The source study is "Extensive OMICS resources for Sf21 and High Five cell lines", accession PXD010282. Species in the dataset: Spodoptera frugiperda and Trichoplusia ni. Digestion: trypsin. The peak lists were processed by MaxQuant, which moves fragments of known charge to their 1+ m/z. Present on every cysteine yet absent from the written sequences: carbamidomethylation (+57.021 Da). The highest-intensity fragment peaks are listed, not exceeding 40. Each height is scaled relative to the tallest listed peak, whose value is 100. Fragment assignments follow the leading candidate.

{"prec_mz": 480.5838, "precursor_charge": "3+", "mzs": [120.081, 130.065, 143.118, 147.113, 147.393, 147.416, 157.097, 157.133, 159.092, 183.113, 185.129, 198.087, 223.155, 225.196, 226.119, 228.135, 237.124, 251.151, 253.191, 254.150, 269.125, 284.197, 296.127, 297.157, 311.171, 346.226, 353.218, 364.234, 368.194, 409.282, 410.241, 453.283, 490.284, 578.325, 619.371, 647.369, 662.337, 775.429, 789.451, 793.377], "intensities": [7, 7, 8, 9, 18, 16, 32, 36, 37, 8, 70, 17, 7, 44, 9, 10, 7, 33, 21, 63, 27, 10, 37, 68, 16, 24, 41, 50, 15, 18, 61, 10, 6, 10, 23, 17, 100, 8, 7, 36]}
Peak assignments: 147.113 is y1 +K; 490.284 is y4 +ETL; 662.337 is y6 +GD; 793.377 is y7 +M; 251.151 is b2 +HL; 364.234 is b3 +I; 647.369 is b5 +PW; 346.226 is b3-H2O; 223.155 is a2; 619.371 is a5; 159.092 is imm. W
What it could be:
  HLIPWMGDETLK (confidence 99%)
Precursor error: +1.2 ppm
Share of listed intensity explained: 33%
Cleavages seen: 6 of 11
Neutral mass: 1438.730 Da
Residues the ladder does not order: H1-L2, P4-W5, G7-D8, E9-L11